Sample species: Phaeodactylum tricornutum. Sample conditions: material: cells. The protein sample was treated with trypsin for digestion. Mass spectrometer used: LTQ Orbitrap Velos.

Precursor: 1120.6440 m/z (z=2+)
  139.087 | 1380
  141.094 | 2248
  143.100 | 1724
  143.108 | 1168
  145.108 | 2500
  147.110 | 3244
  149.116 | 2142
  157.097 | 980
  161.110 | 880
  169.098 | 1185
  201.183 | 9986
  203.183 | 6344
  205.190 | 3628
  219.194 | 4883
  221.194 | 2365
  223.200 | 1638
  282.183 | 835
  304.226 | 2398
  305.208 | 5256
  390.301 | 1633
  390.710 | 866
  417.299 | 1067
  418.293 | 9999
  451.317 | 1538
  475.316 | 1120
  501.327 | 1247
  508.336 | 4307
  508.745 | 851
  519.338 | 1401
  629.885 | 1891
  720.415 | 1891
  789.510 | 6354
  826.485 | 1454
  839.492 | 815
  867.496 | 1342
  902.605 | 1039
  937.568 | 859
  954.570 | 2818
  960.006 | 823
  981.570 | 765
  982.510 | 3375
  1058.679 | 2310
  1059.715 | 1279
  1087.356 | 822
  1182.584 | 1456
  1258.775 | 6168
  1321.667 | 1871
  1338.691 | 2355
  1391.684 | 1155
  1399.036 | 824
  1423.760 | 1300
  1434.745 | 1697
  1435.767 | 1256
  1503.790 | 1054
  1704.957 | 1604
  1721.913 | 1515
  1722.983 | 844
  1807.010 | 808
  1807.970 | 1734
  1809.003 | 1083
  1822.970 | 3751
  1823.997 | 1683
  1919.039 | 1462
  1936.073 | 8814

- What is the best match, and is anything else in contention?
  #1 [iTRAQ8plex]-LTSNFDAERIPAIGK[iTRAQ8plex] (firm)

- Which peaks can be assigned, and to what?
  451.317 y1, 508.336 y2, 789.510 y5, 902.605 y6, 1058.679 y7, 1258.775 y9, 629.885 y9++, 1721.913 y13, 1822.970 y14, 418.293 b1, 519.338 b2, 720.415 b4, 867.496 b5, 982.510 b6, 1182.584 b8, 1338.691 b9, 501.327 b2-H2O, 1321.667 b9-NH3, 1434.745 b10-NH3, 390.301 a1, 839.492 a5, 305.208 cleaved tag